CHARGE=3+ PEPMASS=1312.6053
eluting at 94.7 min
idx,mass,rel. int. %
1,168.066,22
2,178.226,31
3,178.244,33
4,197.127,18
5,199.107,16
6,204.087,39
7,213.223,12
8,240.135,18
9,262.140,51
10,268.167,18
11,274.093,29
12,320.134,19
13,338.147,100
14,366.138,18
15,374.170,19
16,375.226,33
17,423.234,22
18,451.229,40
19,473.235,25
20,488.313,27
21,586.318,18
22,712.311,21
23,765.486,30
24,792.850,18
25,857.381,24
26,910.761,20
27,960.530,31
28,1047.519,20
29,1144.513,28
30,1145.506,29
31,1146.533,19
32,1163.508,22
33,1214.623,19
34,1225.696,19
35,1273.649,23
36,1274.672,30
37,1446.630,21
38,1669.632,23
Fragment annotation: 262.140 [y2] | 375.226 [y3] | 488.313 [y4] | 960.530 [y8] | 1273.649 [y11] | 338.147 [b3] | 451.229 [b4] | 712.311 [b6] | 423.234 [y7-H2O^2] | 320.134 [b3-H2O] | 1144.513 [b10-H3PO4] | 268.167 [internal-PVA] | 374.170 [internal-PFE]
Best hit: AEHIC[Carbamidomethyl]TYSLS[Phospho]PSELPVASVEKDS[Phospho]PESPFEVIIDK at M+2
Estimated probability: 0.35
Also possible: AEHIC[Carbamidomethyl]TYSLS[Phospho]PSELPVASVEKDSPES[Phospho]PFEVIIDK at M+2 (prob. 0.10); AEHIC[Carbamidomethyl]TYS[Phospho]LSPSELPVASVEKDS[Phospho]PESPFEVIIDK at M+2 (prob. 0.10); AEHIC[Carbamidomethyl]TYSLS[Phospho]PS[Phospho]ELPVASVEKDSPESPFEVIIDK at M+2 (prob. 0.05)
Neutral mass: 3934.794 Da (M+2 peak)

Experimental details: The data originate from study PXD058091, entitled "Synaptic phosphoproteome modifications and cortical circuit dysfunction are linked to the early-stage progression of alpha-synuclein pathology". The sample is from Mus musculus. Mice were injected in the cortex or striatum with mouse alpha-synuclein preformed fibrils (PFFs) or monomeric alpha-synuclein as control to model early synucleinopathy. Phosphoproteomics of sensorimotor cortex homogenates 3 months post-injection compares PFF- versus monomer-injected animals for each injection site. Experimental condition: strain: C57; material: sensorimotor cortex homogenate; treatment: monomeric alpha-synuclein (control); time: 3 months post-injection; extract: phosphopeptide enrichment (PolyMAC). Digestion enzyme: trypsin. Setup: Orbitrap Fusion Lumos, HCD.